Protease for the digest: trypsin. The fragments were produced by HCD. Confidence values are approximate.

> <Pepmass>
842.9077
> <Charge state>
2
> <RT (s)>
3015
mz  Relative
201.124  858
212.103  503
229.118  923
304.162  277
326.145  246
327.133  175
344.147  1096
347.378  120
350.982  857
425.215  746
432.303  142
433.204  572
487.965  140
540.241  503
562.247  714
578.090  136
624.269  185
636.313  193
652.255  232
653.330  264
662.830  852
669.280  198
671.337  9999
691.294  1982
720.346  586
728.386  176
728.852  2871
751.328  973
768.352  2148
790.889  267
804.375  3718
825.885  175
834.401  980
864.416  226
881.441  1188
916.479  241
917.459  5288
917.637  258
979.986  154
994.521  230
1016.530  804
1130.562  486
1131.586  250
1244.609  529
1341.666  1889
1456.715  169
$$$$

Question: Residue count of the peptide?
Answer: Peptide length = 14 residues.

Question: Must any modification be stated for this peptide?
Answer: The answer is yes: deamidation on Q11.

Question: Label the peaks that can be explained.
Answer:
304.162: y2 +ER
433.204: y3 +E
562.247: y4 +Q(+0.98)
691.294: y5 +E
804.375: y6 +I
917.459: y7 +I
1016.530: y8 +V
1130.562: y9 +N
1244.609: y10 +N
1341.666: y11 +P
671.337: y11 2+
1456.715: y12 +D
728.852: y12 2+
229.118: b2 +DL
344.147: b3 +D
669.280: b6 +PNN
768.352: b7 +V
881.441: b8 +I
994.521: b9 +I
662.830: y11-NH3 2+
720.346: y12-NH3 2+
652.255: b6-NH3
751.328: b7-NH3
864.416: b8-NH3
201.124: a2
834.401: prec-NH3 2+
212.103: int(PN)
326.145: int(PNN)
327.133: int(DPN)
425.215: int(PNNV)

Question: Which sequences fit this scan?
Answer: DLDPNNVIIEQ(+0.98)EER - firm

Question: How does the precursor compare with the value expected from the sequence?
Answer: The deviation from the calculated m/z of 842.9049 is +3.4 ppm.